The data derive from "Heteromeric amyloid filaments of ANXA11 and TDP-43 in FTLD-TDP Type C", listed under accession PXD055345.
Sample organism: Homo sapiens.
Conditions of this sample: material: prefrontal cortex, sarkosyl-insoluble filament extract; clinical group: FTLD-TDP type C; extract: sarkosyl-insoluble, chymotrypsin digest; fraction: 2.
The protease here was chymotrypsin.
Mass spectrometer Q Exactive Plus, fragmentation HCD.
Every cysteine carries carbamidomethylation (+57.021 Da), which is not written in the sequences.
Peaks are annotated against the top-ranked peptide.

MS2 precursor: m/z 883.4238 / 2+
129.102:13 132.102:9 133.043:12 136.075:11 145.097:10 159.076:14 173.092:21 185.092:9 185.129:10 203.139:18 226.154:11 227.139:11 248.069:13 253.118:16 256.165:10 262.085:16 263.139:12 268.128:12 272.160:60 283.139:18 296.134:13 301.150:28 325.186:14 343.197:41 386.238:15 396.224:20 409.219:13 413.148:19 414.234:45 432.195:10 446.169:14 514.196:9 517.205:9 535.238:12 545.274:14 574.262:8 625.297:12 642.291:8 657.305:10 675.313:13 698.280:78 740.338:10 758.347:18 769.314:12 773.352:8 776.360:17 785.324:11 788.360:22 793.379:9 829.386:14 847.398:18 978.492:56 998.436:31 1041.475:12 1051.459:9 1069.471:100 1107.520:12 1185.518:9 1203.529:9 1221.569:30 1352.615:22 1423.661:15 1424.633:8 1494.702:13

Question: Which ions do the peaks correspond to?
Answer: y1 +L = 132.102, y2 +A = 203.139, y9 = 978.492, y11 +NE = 1221.569, y12 +M = 1352.615, y13 +A = 1423.661, y14 +A = 1494.702, b2 +SA = 159.076, b3 +I = 272.160, b4 +A = 343.197, b5 +A = 414.234, b6 +M = 545.274, b8 +NE = 788.360, y2-H2O = 185.129, b4-H2O = 325.186, b5-H2O = 396.224, b7-NH3 = 642.291, b15-H2O 2+ = 773.352, a5 = 386.238, internal-AIA = 256.165, internal-AMNE = 446.169, internal-PKTCS = 574.262, internal-PKTCST = 675.313, C(cam) immonium = 133.043

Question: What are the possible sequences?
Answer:
1) SAIAAMNEPKTCSTTAL 99%
Further peaks fit a co-eluting peptide: SAHLSECVNAPSTCSF [z=2] - y2 = 253.118, b3 = 296.134, b4 = 409.219, y3 = 413.148, y4 = 514.196, b6 = 625.297, y6 = 698.280, y7 = 769.314, b7 = 785.324, b9 = 998.436, b10 = 1069.471